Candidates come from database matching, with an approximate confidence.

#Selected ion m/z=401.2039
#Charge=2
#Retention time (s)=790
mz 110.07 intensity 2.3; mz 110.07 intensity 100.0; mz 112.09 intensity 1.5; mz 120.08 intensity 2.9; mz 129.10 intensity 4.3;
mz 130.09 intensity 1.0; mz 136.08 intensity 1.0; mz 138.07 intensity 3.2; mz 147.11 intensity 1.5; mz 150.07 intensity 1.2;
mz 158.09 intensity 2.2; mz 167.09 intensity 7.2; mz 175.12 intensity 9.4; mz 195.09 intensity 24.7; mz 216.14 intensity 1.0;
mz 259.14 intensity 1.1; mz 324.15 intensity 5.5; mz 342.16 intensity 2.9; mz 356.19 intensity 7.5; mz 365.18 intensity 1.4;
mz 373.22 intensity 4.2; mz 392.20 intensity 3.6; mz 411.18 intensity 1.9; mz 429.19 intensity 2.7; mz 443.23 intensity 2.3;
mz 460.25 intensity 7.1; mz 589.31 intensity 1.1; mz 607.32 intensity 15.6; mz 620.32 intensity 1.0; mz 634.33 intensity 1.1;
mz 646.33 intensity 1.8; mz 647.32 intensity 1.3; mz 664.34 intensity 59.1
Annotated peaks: y1 175.12, y3 373.22, y4 460.25, y5 607.32, y6 664.34, b2 195.09, b3 342.16, b4 429.19, y1-17 158.09, y2-17 259.14, y3-17 356.19, y4-17 443.23, y5-18 589.31, y6-18 646.33, y6-17 647.32, b3-18 324.15, b4-18 411.18, a2 167.09, precursor-18(2+) 392.20, Imm-H 110.07, Imm-R-17 112.09, Imm-F 120.08
Peptide: HGFSPTR [99%]
PTMs: none
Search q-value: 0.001
Source protein: Alpha-1B-glycoprotein (A1bg, Q19LI2)
Observed mass: 800.393 Da
Peptide ends: one end was not made by the enzyme
Order taken from the database: P5-T6

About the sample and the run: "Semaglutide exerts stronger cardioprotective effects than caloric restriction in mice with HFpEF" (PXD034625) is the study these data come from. The sample comes from Mus musculus. Aged female mice were fed a high-fat diet with angiotensin II infusion to model HFpEF, then treated with semaglutide, vehicle or pair feeding, and compared with chow controls. Left ventricle and plasma proteomes were measured. The sample: material: blood plasma. Protein digestion was performed with trypsin. For these spectra the fragmentation method was HCD.